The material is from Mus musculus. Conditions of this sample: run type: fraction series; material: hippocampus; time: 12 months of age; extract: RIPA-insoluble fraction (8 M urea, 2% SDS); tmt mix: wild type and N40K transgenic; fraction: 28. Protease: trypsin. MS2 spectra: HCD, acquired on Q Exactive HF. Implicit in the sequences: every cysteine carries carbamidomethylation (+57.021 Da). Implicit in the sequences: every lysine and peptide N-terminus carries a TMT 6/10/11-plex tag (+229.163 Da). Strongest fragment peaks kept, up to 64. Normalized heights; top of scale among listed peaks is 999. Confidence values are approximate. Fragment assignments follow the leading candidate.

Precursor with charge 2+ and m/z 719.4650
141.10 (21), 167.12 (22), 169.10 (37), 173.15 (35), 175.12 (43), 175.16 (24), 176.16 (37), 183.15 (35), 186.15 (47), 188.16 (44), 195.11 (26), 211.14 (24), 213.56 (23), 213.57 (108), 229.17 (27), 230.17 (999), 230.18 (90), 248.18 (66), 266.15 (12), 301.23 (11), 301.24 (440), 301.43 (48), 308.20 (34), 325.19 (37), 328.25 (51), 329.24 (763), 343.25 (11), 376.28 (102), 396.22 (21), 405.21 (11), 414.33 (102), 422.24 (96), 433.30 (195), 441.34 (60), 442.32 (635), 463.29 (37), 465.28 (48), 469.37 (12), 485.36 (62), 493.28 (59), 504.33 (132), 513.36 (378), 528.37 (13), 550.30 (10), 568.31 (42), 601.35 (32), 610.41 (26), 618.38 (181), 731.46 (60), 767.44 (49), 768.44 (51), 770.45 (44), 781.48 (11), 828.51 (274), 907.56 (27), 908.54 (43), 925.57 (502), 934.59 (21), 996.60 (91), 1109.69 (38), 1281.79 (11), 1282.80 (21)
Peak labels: 376.28 (y1), 433.30 (y2), 504.33 (y3), 618.38 (y4), 731.46 (y5), 828.51 (y6), 925.57 (y7), 463.29 (y7²⁺), 996.60 (y8), 1109.69 (y9), 329.24 (b1), 442.32 (b2), 513.36 (b3), 610.41 (b4), 934.59 (b7), 601.35 (y4-NH3), 908.54 (y7-NH3), 301.24 (a1), 414.33 (a2), 485.36 (a3), 141.10 (internal-AP-CO), 167.12 (internal-PP-CO), 169.10 (internal-AP), 183.15 (internal-PL-CO), 195.11 (internal-PP), 211.14 (internal-PL), 266.15 (internal-APP), 308.20 (internal-PPL), 325.19 (internal-PLN), 396.22 (internal-PLNA), 422.24 (internal-PPLN), 493.28 (internal-PPLNA), 550.30 (internal-PPLNAG), 230.17 (whole tag)
Proposed peptide: VIAPPLNAGK (0.99)
Theoretical neutral mass: 1436.9121 Da | Explained intensity: 84% | Stretches of unproven order: none